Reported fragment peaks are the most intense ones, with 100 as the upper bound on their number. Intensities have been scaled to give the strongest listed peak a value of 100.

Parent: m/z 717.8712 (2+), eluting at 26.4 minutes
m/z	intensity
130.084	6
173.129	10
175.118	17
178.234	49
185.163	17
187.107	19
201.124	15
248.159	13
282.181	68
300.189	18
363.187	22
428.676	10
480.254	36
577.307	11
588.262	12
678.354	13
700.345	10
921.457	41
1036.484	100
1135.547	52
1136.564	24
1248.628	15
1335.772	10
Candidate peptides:
1. VSLVDGGETTIDTK | confident, 99%
Modifications: none
Mass error: +2.0 ppm
Explained intensity: 67%
Bonds covered: 7 of 13
From protein: Uncharacterized protein (I4F81_012605, A0ACC3CJ65)
Neutral mass: 1433.728 Da
Residues whose order the peaks leave open: V1-S2, G6-E8, T9-I11, T13-K14
Interpreted peaks: 130.084 y1-NH3, 173.129 int(SL-CO), 187.107 b2, 201.124 int(SL), 248.159 y2, 282.181 b3-H2O, 300.189 b3, 363.187 y3, 678.354 y6, 921.457 y9, 1036.484 y10, 1135.547 y11, 1248.628 y12

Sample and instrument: The sample under study is from Pyropia haitanensis. Sample conditions: material: thalli; treatment: hydrated (control). The digest was prepared with trypsin. The instrument was Orbitrap Fusion Lumos, and the fragmentation method was HCD.